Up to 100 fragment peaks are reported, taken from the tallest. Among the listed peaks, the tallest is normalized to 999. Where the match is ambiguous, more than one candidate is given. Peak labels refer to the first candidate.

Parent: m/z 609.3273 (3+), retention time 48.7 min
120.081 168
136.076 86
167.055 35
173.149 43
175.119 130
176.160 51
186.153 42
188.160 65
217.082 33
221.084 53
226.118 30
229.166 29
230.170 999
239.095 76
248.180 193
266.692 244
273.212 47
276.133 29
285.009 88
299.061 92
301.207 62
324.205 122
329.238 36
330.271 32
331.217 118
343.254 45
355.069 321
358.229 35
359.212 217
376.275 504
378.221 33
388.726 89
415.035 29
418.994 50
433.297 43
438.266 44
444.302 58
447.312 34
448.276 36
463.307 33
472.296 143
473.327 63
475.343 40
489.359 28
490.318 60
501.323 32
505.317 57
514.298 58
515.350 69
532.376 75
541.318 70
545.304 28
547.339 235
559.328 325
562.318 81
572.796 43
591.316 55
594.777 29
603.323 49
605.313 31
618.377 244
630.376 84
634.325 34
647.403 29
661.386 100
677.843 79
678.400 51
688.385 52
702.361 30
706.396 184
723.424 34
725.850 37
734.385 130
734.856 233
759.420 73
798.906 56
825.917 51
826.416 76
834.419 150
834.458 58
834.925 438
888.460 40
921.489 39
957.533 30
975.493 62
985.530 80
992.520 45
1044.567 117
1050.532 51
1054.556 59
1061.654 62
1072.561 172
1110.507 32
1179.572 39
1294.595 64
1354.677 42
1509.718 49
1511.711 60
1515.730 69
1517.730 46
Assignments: y(1) (376.275); y(2) (532.376); y(2)^2+ (266.692); y(3) (647.403); y(3)^2+ (324.205); y(4)^2+ (388.726); y(6) (992.520); y(8)^2+ (634.325); y(9) (1354.677); y(9)^2+ (677.843); y(10)^2+ (734.385); b(1) (359.212); b(2) (472.296); b(3) (559.328); b(4) (706.396); b(5) (834.458); b(6) (921.489); b(7) (1050.532); b(8) (1179.572); b(9) (1294.595); b(10)^2+ (725.850); y(2)-NH3 (515.350); y(3)-NH3 (630.376); y(4)-NH3 (759.420); y(5)-NH3 (888.460); y(6)-NH3 (975.493); b(3)-H2O (541.318); b(4)-H2O (688.385); a(1) (331.217); a(2) (444.302); a(4) (678.400); parent-H2O^3+ (603.323); imm(F) (120.081); cleaved tag (230.170)
Leading candidate: [TMT6plex]-ELSFQSEEDRK[TMT6plex] 99%
Modifications: a TMT 6/10/11-plex tag on the N-terminus and a TMT 6/10/11-plex tag on K11
Calculated mass: 1824.9623 Da
Error: -1.2 ppm
Share of listed intensity explained: 47%
Bond coverage: 10 of 10
Stretches of unproven order: none

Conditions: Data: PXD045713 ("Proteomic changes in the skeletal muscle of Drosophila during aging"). Sample organism: Drosophila melanogaster. Digestion enzyme: trypsin. Measured on Orbitrap Fusion (HCD).